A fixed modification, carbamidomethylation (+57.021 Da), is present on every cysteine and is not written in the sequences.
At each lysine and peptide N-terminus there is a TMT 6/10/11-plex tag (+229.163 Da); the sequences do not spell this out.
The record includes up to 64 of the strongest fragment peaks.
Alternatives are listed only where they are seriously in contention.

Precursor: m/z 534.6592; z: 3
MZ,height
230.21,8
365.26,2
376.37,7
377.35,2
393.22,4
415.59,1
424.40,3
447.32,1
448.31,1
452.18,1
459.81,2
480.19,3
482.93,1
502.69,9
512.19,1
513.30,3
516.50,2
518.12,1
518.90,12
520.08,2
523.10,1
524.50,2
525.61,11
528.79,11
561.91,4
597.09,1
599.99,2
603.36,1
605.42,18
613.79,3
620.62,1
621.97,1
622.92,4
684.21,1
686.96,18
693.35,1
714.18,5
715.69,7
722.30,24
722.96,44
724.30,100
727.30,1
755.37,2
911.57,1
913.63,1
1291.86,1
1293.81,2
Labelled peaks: 376.37 = y1+ | 424.40 = y3++ | 459.81 = y4++ | 561.91 = y6++ | 393.22 = b1+ | 480.19 = b2+ | 755.37 = b5+ | 613.79 = b7++ | 715.69 = y2-H2O+ | 365.26 = a1+ | 528.79 = precursor-H2O+++ | 377.35 = y1+ M+1
Potential peptides:
* YSGFANKK (0.99)
Modifications: only the fixed ones
Molecular formula: C66[13C]12H123N14[15N]3O18
Calculated mass: 1600.9546 Da
Precursor error: +0.8 ppm
Backbone bonds with an ion: 5 of 7
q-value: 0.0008
Source protein: Ribosomal protein L28 (PAPYR_7201, A0ABQ8UG46)
Protein positions: 40-47
Measured neutral mass: 1600.956 Da
Order taken from the database: G3-F4, N6-K7

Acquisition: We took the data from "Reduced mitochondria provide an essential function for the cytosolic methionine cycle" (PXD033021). Source organism: Paratrimastix pyriformis. Conditions of this sample: material: cells; tmt channels: differential centrifugation subcellular fractions (LOPIT). The sample was digested using trypsin. Note that the data were acquired on Orbitrap Fusion with CID fragmentation. Expect fragment mass errors of up to 0.5 m/z.